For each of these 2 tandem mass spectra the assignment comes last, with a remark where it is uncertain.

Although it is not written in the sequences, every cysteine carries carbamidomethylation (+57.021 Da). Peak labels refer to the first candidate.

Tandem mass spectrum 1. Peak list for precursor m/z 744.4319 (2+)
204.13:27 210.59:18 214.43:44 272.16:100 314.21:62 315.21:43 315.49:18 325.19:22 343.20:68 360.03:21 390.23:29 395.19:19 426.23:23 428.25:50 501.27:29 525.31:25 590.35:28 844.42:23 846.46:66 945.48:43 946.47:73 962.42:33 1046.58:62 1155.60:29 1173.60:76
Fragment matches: 204.13: y2+ | 390.23: y4+ | 590.35: y5+ | 846.46: y8+ | 1046.58: y10+ | 272.16: b3+ | 343.20: b4+ | 325.19: b4-H2O+ | 525.31: b6-H2O+
Best candidate: TGLAVTVGQAK[Lactyl]SVGK
Match probability: 75%
Could also be: none
Observed mass: 1486.849 Da

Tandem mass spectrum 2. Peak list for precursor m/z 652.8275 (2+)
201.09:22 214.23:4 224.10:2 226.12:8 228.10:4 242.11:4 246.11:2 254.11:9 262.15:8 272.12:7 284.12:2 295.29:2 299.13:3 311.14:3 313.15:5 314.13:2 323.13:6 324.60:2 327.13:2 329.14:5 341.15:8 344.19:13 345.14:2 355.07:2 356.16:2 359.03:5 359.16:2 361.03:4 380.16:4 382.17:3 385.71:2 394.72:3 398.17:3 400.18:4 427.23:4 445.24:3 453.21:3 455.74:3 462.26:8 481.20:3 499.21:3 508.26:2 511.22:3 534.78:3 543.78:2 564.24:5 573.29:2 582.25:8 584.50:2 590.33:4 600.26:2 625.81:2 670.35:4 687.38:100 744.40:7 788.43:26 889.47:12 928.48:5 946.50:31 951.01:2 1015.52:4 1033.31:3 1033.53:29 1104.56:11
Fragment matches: 262.15: y2+ | 462.26: y3+ | 590.33: y4+ | 687.38: y5+ | 788.43: y6+ | 394.72: y6++ | 889.47: y7+ | 445.24: y7++ | 946.50: y8+ | 1033.53: y9+ | 1104.56: y10+ | 201.09: b2+ | 272.12: b3+ | 359.16: b4+ | 573.29: y4-NH3+ | 670.35: y5-NH3+ | 385.71: y6-H2O++ | 928.48: y8-H2O+ | 1015.52: y9-H2O+ | 508.26: y9-H2O++ | 543.78: y10-H2O++ | 254.11: b3-H2O+ | 341.15: b4-H2O+ | 398.17: b5-H2O+ | 499.21: b6-H2O+ | 600.26: b7-H2O+ | 226.12: internal PQ | 228.10: internal SGT-H2O | 246.11: internal SGT
Best candidate: EAASGTTPQK[Lactyl]SR
Match probability: 75%
Could also be: none
Observed mass: 1303.640 Da

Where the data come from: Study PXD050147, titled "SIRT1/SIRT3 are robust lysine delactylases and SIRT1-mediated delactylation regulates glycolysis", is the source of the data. The biological material was derived from Homo sapiens. HepG2 cell lysates were digested in solution with trypsin. Peptides were enriched with pan anti-Kla or pan anti-Kac antibody beads in NETN buffer, eluted with 0.1% TFA, and analysed label-free on a Q Exactive HF. The proteins underwent trypsin digestion. The fragmentation method was HCD, and the measurements were made on Q Exactive HF.